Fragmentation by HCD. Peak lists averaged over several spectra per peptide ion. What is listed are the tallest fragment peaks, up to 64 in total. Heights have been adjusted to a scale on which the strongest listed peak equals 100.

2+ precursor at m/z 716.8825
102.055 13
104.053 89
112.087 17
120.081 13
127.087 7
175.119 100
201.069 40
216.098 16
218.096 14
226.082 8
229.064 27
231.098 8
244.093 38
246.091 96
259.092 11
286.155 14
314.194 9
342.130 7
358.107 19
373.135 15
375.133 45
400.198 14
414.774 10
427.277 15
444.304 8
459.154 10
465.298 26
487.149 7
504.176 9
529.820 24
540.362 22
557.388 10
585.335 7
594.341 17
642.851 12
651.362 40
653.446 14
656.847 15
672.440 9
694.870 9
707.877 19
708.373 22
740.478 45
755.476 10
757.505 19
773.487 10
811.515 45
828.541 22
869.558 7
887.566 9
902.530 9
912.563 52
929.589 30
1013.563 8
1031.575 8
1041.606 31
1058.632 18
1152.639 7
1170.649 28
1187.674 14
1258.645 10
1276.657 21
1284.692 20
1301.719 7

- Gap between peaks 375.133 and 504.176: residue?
  They sit 129.043 apart, and that matches glutamate (E) (residue mass 129.043).

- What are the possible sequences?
  1) MNEETASLLLRR [high, 99%]

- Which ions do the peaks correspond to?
  102.055	E immonium
104.053	M immonium
112.087	R-NH3 immonium
175.119	y1
216.098	internal-NE-CO
218.096	a2
226.082	internal-NE-H2O
229.064	b2-NH3
231.098	internal-ET
244.093	internal-NE
246.091	b2
259.092	internal-EE
314.194	y2-NH3
358.107	b3-NH3
373.135	internal-NEE
375.133	b3
414.774	y7 2+
427.277	y3-NH3
444.304	y3
465.298	y8 2+
487.149	b4-NH3
504.176	b4
529.820	y9 2+
540.362	y4-NH3
557.388	y4
585.335	y10-H2O 2+
594.341	y10 2+
642.851	y11-NH3 2+
651.362	y11 2+
653.446	y5-NH3
707.877	prec-H2O 2+
708.373	prec-NH3 2+
740.478	y6-NH3
757.505	y6
811.515	y7-NH3
828.541	y7
912.563	y8-NH3
929.589	y8
1041.606	y9-NH3
1058.632	y9
1170.649	y10-NH3
1187.674	y10
1258.645	b11
1284.692	y11-NH3
1301.719	y11

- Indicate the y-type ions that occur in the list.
  y1, y3, y4, y6, y7, y8, y9, y10 and y11.